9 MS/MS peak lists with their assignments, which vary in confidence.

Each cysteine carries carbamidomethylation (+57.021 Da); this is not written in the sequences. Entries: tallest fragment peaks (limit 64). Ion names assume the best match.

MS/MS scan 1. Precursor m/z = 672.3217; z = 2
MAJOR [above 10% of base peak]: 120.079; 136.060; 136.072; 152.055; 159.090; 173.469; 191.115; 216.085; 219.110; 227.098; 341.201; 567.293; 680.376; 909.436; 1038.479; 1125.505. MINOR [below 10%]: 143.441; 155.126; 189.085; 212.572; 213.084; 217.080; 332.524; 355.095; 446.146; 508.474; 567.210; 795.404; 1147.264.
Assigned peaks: y1 +K[Label:13C(6)15N(2)] (155.126) | y2 +W (341.201) | y4 +PE (567.293) | y5 +L (680.376) | y6 +D (795.404) | y7 +N (909.436) | y8 +E (1038.479) | y9 +S (1125.505) | b2 +FA (219.110) | a2 (191.115) | int SE-28 (189.085) | int SE (217.080) | int PE (227.098) | int SEND (446.146) | imm F (120.079) | imm W (159.090)
Assignment: FASENDLPEWK[Label:13C(6)15N(2)] (high)

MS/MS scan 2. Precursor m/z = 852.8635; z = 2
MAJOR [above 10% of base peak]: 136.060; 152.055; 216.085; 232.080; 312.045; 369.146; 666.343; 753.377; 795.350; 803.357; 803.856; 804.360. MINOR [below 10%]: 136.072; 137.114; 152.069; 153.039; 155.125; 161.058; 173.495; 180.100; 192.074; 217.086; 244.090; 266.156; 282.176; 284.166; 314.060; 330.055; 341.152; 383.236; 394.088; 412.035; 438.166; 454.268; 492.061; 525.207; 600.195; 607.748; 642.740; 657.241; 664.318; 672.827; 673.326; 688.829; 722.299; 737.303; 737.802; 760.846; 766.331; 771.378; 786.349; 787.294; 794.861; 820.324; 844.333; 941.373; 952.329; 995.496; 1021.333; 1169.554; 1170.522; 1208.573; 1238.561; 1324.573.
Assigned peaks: y1 +K[Label:13C(6)15N(2)] (155.125) | y2 +E (284.166) | y3 +V (383.236) | y4 +A (454.268) | y6 +PD (666.343) | y7 +S (753.377) | y9 +EL (995.496) | y11 +SS (1169.554) | y13^2 +HS[Phospho] (737.303) | b4 (369.146) | b9 (952.329) | y1-18 (137.114) | y2-18 (266.156) | y12-98 (1238.561) | b5-98 (438.166) | b6-98 (525.207) | b10-98 (941.373) | b10-18 (1021.333) | a4 (341.152) | parent-98^2 (803.856) | parent-17^2 (844.333) | y13^2+i (737.802) | parent-98^2+i (804.360)
Assignment: SSGHS[Phospho]SSELSPDAVEK[Label:13C(6)15N(2)] (fairly high)

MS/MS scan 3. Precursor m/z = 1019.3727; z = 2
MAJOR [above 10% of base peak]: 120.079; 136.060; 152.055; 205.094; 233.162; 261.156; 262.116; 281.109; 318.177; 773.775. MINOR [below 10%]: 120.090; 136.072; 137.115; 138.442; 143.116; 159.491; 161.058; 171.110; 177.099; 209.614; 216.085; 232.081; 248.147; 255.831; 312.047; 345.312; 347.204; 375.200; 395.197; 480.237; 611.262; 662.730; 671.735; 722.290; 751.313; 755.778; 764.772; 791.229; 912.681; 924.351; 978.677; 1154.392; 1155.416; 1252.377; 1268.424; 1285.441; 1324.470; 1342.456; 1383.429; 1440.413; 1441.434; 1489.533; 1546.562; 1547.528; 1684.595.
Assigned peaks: y2 +FD (281.109) | b3 +K[Label:13C(6)15N(2)]EE (395.197) | b5 +SE (611.262) | b10 (1252.377) | b11 +M (1383.429) | b12 +G (1440.413) | b2-18 (248.147) | b6-18 (722.290) | b8-98 (924.351) | b10-98 (1154.392) | b11-98 (1285.441) | b12-98 (1342.456) | b12-98^2 (671.735) | b13-98 (1489.533) | b14-98 (1546.562) | b14-98^2 (773.775) | int GL-28 (143.116) | int GL (171.110) | int GF-28 (177.099) | int GF (205.094) | int LF-28 (233.162) | int LF (261.156) | int GFG (262.116) | int FGL (318.177) | int GFGL (375.200) | imm F (120.079) | b12+i (1441.434)
Assignment: K[Label:13C(6)15N(2)]EESEES[Phospho]DDDMGFGLFD (fairly high); or K[Label:13C(6)15N(2)]EES[Phospho]EESDDDMGFGLFD (very low)
Too few site-determining ions to place the modification firmly.

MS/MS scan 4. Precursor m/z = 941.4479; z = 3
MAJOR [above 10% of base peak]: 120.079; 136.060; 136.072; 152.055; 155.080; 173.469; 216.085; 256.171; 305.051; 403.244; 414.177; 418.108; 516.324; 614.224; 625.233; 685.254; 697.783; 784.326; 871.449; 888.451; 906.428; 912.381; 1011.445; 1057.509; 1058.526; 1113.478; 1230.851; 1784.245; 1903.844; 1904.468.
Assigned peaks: nothing assigned
Assignment: no confident match

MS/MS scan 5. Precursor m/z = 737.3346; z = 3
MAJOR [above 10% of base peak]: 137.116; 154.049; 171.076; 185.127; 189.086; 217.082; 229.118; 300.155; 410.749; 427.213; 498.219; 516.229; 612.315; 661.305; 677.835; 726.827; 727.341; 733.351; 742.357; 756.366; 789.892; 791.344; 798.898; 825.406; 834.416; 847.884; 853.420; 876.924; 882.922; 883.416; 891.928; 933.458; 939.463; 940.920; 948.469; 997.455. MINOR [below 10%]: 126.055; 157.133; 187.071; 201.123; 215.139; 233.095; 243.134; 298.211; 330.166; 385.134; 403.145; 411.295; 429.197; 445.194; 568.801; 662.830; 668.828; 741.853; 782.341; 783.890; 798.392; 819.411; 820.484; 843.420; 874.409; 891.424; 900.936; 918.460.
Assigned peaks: y1 +R[Label:13C(6)15N(4)] (185.127) | y2 +I (298.211) | y3 +L (411.295) | y7 (918.460) | y11^2 (661.305) | y12^2 +M (726.827) | y13^2 +E (791.344) | y14^2 +L (847.884) | y15^2 +A (883.416) | y16^2 +D (940.920) | y17^2 +I (997.455) | b2 +SE (217.082) | b3 +I (330.166) | b4 +D (445.194) | b5 +A (516.229) | y7-98 (820.484) | y7-98^2 (410.749) | y10-98^2 (568.801) | y11-98^2 (612.315) | y12-98^2 (677.835) | y13-98^2 (742.357) | y13-18^2 (782.341) | y14-98^2 (798.898) | y15-98^2 (834.416) | y15-18^2 (874.409) | y16-98^2 (891.928) | y17-98^2 (948.469) | b5-18 (498.219) | a2 (189.086) | int DA (187.071) | int ID-28 (201.123) | int EI-28 (215.139) | int ID (229.118) | int EI (243.134) | int IDA (300.155) | int EIDA (429.197) | y12^2+i (727.341)
Assignment: SEIDALEMSSNDSR[Label:13C(6)15N(4)]SS[Phospho]LIR[Label:13C(6)15N(4)] (very low); or SEIDALEMSSNDS[Phospho]R[Label:13C(6)15N(4)]SSLIR[Label:13C(6)15N(4)] (very low); or SEIDALEMSSNDSR[Label:13C(6)15N(4)]S[Phospho]SLIR[Label:13C(6)15N(4)] (very low)
Too few site-determining ions to place the modification firmly.

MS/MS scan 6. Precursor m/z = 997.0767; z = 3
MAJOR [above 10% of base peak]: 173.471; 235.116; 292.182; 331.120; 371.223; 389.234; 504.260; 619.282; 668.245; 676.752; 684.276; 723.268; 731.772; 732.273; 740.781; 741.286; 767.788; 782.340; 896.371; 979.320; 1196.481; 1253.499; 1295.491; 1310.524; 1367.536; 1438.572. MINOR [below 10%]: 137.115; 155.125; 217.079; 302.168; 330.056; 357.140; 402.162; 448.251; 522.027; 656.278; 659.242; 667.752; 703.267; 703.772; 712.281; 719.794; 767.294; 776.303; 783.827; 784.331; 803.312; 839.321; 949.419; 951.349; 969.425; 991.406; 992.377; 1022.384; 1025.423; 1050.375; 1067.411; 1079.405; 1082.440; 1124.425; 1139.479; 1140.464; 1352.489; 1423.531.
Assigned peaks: y1 +K[Label:13C(6)15N(2)] (155.125) | y2 +H (292.182) | y3 +P (389.234) | y4 +D (504.260) | y5 +D (619.282) | y6 +Y (782.340) | y8 +EN (1025.423) | y9 +G (1082.440) | y10 +G (1139.479) | y11 +G (1196.481) | y12 +G (1253.499) | y13 +G (1310.524) | y14 +G (1367.536) | y14^2 (684.276) | y15 +A (1438.572) | y15^2 (719.794) | y17^2 +GA (783.827) | b2 +TD (217.079) | b3 +N (331.120) | b4 +A (402.162) | b8 (839.321) | b12 (1067.411) | b13 +G (1124.425) | b16 +GGG (1295.491) | b17 +G (1352.489) | b17^2 (676.752) | b18 +A (1423.531) | b18^2 (712.281) | b19^2 +G (740.781) | b20^2 +A (776.303) | y1-18 (137.115) | y3-18 (371.223) | b11-18 (992.377) | b12-17 (1050.375) | b17-18^2 (667.752) | b17-17^2 (668.245) | b18-18^2 (703.267) | b18-17^2 (703.772) | b19-18^2 (731.772) | b19-17^2 (732.273) | b20-18^2 (767.294) | b20-17^2 (767.788) | b21-17^2 (803.312) | parent-17^3 (991.406) | int PH (235.116) | b19^2+i (741.286) | y17^2+i (784.331)
Assignment: TDNAGDQHGGGGGGGGGAGAAGGGGGGENYDDPHK[Label:13C(6)15N(2)] (high)

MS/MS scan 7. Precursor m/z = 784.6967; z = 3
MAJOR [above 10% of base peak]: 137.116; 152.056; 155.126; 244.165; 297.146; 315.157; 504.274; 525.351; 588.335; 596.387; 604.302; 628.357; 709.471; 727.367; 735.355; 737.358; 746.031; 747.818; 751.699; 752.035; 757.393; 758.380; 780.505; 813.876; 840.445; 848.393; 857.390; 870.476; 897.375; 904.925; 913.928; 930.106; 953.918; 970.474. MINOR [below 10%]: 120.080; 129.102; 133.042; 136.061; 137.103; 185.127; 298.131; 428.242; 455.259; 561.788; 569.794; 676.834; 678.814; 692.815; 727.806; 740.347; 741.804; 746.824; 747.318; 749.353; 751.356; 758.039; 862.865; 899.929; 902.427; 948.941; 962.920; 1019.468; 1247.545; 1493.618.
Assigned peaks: y1 +K[Label:13C(6)15N(2)] (155.126) | y2 +C (315.157) | y3 +I (428.242) | y5 +SL (628.357) | y6 +E (757.393) | y7 +L (870.476) | y8^2 +H (504.274) | y9^2 +D (561.788) | y11^2 +TE (676.834) | b12^2 (741.804) | b14^2 +LE (862.865) | b16^2 +SL (962.920) | b17^2 +I (1019.468) | y1-18 (137.116) | y2-18 (297.146) | y2-17 (298.131) | b12-98^2 (692.815) | b13-98^2 (749.353) | b14-98^2 (813.876) | b15-98^2 (857.390) | b15-18^2 (897.375) | b16-98^2 (913.928) | b16-18^2 (953.918) | b17-98^2 (970.474) | parent-98^3 (752.035) | imm C(cam) (133.042)
Assignment: R[Label:13C(6)15N(4)]K[Label:13C(6)15N(2)]TS[Phospho]DANETEDHLESLICK[Label:13C(6)15N(2)] (medium); or R[Label:13C(6)15N(4)]K[Label:13C(6)15N(2)]T[Phospho]SDANETEDHLESLICK[Label:13C(6)15N(2)] (very low)
Too few site-determining ions to place the modification firmly.

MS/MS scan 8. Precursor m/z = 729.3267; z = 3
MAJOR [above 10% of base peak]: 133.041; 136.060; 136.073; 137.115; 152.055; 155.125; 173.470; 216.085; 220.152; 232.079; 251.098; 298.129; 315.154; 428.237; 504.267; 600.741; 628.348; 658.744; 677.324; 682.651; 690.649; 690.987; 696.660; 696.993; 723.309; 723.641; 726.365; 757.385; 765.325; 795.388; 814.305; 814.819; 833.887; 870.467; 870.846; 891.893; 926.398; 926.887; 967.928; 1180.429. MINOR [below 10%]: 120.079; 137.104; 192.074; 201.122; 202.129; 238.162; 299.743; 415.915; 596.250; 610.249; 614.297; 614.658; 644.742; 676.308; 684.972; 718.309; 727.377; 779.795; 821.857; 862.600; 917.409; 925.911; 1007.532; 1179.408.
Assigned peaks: y1 +K[Label:13C(6)15N(2)] (155.125) | y2 +C (315.154) | y3 +I (428.237) | y5 +SL (628.348) | y6 +E (757.385) | y7 +L (870.467) | y8 +H (1007.532) | y8^2 (504.267) | y14^2 (833.887) | b2 +K[Label:13C(6)15N(2)]T (238.162) | b10 (1179.408) | b11^2 +H (658.744) | b13^2 +LE (779.795) | y1-18 (137.115) | y2-17 (298.129) | y16-98^2 (925.911) | b2-18 (220.152) | b14-18^2 (814.305) | b15-18^2 (870.846) | parent-98^3 (696.660) | parent-18^3 (723.309) | parent-17^3 (723.641) | imm C(cam) (133.041) | parent-98^3+i (696.993) | b14-18^2+i (814.819) | b10+i (1180.429)
Assignment: K[Label:13C(6)15N(2)]TS[Phospho]DANETEDHLESLICK[Label:13C(6)15N(2)] (fairly high); or K[Label:13C(6)15N(2)]TSDANET[Phospho]EDHLESLICK[Label:13C(6)15N(2)] (very low)
Too few site-determining ions to place the modification firmly.

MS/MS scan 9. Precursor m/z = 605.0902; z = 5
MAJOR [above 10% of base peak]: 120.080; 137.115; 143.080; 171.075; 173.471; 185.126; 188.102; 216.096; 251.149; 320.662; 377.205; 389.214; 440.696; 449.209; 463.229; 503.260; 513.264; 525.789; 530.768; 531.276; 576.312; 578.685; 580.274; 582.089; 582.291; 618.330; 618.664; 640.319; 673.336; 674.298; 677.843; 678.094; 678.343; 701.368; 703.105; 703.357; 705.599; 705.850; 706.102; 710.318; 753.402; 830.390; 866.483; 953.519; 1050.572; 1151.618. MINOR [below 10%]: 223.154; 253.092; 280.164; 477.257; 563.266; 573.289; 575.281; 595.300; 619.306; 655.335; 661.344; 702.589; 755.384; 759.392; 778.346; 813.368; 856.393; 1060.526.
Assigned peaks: y1 +R[Label:13C(6)15N(4)] (185.126) | y3 +GF (389.214) | y4 +N (503.260) | y5 +H (640.319) | y5^2 (320.662) | y6 +L (753.402) | y6^2 (377.205) | y7 +L (866.483) | y8 +S (953.519) | y8^2 (477.257) | y9 +P (1050.572) | y9^2 (525.789) | y10 +T (1151.618) | y10^2 (576.312) | y16^3 (618.330) | y17^3 +E (661.344) | b2 +NT (216.096) | b5-17 (580.274) | a2 (188.102) | int HI-28 (223.154) | int HI (251.149) | int DH (253.092) | imm F (120.080) | y16^3+i (618.664)
Assignment: NTSR[Label:13C(6)15N(4)]QES[Phospho]FEAEK[Label:13C(6)15N(2)]DHITPSLLHNGFR[Label:13C(6)15N(4)] (low); or NTS[Phospho]R[Label:13C(6)15N(4)]QESFEAEK[Label:13C(6)15N(2)]DHITPSLLHNGFR[Label:13C(6)15N(4)] (low)
Too few site-determining ions to place the modification firmly.

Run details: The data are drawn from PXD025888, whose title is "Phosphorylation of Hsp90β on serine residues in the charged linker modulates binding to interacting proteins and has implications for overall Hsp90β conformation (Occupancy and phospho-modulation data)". Taxonomy: Homo sapiens. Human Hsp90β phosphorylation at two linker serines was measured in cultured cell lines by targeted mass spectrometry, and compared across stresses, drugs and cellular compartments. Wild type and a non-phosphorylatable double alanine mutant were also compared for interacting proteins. Acquired on Orbitrap Fusion.